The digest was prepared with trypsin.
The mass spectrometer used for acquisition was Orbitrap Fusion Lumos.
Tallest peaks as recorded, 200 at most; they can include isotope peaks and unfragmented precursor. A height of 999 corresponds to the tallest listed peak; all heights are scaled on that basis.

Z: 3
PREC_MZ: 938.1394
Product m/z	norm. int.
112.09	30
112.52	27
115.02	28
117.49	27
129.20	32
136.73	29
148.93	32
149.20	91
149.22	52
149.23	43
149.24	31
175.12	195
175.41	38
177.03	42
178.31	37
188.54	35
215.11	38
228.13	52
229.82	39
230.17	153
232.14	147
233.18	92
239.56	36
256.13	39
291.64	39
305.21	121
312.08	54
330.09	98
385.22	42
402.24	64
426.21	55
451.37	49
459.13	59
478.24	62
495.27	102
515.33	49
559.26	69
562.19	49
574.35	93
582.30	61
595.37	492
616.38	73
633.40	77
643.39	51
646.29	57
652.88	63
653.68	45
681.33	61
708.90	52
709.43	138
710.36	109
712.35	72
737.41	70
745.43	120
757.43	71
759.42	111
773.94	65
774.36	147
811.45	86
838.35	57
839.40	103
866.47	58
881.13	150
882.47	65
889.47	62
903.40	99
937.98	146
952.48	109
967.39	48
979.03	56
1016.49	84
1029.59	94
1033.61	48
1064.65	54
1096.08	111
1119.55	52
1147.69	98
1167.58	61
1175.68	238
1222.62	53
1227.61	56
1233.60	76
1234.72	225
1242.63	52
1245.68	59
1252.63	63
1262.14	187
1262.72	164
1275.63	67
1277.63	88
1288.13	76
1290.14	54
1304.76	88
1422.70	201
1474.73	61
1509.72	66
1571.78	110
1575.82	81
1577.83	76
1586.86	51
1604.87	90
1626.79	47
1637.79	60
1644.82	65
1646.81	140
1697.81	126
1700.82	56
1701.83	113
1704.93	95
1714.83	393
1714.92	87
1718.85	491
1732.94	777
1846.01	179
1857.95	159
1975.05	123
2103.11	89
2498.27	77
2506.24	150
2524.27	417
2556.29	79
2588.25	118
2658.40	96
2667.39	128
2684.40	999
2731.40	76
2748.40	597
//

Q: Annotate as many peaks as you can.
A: 112.09 = imm. R-NH3, 175.12 = y1, 215.11 = y2-NH3, 232.14 = y2, 256.13 = PGT internal, 305.21 = tag ion, 559.26 = y5-CH4SO, 616.38 = b3-NH3, 633.40 = b3, 646.29 = y6-CH4SO, 708.90 = b11++, 759.42 = b12++, 774.36 = y7-CH4SO, 838.35 = y7, 903.40 = y8-CH4SO, 967.39 = y8, 979.03 = b16-H2O++, 1016.49 = y9-CH4SO, 1147.69 = a8, 1175.68 = b8, 1234.72 = a9, 1245.68 = b9-NH3, 1262.72 = b9, 1586.86 = b13-H2O, 1604.87 = b13, 1704.93 = a14, 1714.92 = b14-H2O, 1732.94 = b14, 1846.01 = b15, 1975.05 = b16, 2103.11 = b17

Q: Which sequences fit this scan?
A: (+304.21)-TARPFGIQSPGTSQIEQSPM(+15.99)M(+15.99)GR
P(correct): 0.99
Also possible: none in contention

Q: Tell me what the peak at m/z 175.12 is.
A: The peak at m/z 175.12 is the ion y1, which here means the last residue (R), charge 1+.

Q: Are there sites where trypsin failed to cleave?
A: Missed cleavages: none.

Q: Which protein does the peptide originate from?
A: Synaptopodin (Synpo, Q8CC35), residues 471 to 493.

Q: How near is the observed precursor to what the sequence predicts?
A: Compared with the calculated m/z (938.1396), the error amounts to -0.2 ppm.